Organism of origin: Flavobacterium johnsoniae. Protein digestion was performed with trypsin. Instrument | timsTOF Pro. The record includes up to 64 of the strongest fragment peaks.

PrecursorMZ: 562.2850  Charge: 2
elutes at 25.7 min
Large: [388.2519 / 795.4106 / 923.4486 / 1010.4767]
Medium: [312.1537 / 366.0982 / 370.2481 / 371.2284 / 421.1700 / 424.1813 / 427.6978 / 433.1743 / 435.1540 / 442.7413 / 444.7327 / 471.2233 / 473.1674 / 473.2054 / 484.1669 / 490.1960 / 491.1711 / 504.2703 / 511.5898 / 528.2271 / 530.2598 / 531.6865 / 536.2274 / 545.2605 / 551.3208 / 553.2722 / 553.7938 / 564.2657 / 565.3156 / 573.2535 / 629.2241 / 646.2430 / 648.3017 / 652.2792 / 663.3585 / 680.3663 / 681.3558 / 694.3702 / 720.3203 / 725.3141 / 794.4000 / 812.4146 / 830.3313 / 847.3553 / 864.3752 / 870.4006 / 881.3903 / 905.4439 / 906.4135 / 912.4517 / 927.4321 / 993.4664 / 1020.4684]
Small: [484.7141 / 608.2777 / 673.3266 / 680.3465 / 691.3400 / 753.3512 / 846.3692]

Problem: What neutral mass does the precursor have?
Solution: (m/z − 1.00728) × 2 = 1122.555 Da.

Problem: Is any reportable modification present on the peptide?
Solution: The answer is no.

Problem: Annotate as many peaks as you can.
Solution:
388.25: y3 +QIK
551.32: y4 +Y
680.37: y5 +E
794.40: y6 +N
923.45: y7 +E
1010.48: y8 +S
573.25: b5
864.38: b7 +YQ
370.25: y3-H2O
371.23: y3-NH3
905.44: y7-H2O
906.41: y7-NH3
993.47: y8-NH3
312.15: b3-H2O
846.37: b7-H2O
847.36: b7-NH3
545.26: a5
553.27: precursor-H2O 2+
421.17: internal EYQ

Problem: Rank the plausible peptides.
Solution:
#1 LSENEYQIK (confidence 99%)

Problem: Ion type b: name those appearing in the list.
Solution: b5 and b7.

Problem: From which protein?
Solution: non-specific protein-tyrosine kinase (wzc, A5FN22), residues 151 to 159.

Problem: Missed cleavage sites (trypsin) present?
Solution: Zero missed sites.

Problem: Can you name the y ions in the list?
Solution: y3, y4, y5, y6, y7 and y8.